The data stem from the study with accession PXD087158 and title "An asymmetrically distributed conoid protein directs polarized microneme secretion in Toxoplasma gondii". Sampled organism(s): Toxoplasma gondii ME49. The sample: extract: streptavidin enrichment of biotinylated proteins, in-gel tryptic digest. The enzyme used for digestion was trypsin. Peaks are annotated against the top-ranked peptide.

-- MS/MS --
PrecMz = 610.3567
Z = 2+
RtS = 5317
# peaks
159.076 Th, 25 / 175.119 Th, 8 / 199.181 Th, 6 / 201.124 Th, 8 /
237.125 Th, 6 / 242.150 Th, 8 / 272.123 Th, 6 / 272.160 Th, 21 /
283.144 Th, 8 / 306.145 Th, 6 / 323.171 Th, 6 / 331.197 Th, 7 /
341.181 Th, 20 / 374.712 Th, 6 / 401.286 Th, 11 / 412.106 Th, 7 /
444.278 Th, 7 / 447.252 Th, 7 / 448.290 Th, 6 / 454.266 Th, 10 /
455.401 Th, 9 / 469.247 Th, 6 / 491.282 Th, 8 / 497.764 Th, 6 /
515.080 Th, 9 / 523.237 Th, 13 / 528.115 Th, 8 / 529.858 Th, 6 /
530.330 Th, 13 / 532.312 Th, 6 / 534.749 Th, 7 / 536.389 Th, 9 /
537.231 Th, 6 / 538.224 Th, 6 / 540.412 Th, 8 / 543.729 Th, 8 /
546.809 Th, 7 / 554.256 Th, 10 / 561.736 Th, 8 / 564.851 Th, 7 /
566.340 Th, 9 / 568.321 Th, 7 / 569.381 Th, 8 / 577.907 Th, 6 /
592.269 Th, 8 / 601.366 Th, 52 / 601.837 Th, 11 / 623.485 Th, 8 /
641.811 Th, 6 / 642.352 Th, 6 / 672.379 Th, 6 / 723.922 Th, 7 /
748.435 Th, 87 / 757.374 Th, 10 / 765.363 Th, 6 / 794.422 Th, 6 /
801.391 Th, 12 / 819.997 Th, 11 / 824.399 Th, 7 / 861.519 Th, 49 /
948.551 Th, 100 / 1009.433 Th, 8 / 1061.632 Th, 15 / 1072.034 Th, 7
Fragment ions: y1 (175.12) | y3 (401.29) | y4 (530.33) | y5 (601.37) | y6 (748.44) | y7 (861.52) | y8 (948.55) | y9 (1061.63) | b2 (159.08) | b3 (272.16) | b4-H2O (341.18) | b5-H2O (454.27) | precursor-NH3 2+ (601.84) | internal LS (201.12)
Ranked matches:
1. SALSLFAELIR [99%]
Modified residues: none; Monoisotopic mass: 1218.6972 Da; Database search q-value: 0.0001; Protein match: Uncharacterized protein (TGME49_276890, A0A125YIQ5); Location: 1063-1073; Taxon: Toxoplasma gondii; Order taken from the database: S1-A2